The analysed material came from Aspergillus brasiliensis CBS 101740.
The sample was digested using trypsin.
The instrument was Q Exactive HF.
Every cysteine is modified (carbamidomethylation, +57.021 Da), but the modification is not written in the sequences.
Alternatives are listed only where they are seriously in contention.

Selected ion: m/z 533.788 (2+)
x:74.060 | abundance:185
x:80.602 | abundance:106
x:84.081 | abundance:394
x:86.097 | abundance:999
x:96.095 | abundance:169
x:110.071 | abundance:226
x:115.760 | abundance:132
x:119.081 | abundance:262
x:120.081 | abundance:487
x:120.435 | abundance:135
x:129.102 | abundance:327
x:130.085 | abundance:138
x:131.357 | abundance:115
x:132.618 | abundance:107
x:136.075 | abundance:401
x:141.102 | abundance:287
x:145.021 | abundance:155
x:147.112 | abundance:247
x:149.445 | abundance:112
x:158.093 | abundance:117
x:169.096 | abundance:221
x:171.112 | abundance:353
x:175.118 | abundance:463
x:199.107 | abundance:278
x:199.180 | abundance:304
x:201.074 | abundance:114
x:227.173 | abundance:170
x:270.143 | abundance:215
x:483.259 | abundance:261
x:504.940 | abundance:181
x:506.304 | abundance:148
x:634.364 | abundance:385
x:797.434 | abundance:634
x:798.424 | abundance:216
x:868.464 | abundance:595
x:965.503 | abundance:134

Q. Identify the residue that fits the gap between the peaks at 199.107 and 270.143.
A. Delta = 71.036; match: alanine (A) (residue mass 71.037).

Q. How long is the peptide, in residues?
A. Residue count: 9.

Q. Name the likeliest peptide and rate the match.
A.
- TPAYQFIAR: 99%

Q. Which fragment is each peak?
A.
* 175.118 = y1
* 506.304 = y4
* 634.364 = y5
* 797.434 = y6
* 868.464 = y7
* 965.503 = y8
* 483.259 = y8^2+
* 199.107 = b2
* 270.143 = b3
* 158.093 = y1-NH3
* 74.060 = a1
* 171.112 = a2
* 141.102 = internal PA-CO
* 169.096 = internal PA
* 86.097 = immonium L/I
* 120.081 = immonium F
* 136.075 = immonium Y

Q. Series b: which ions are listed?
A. b2 and b3.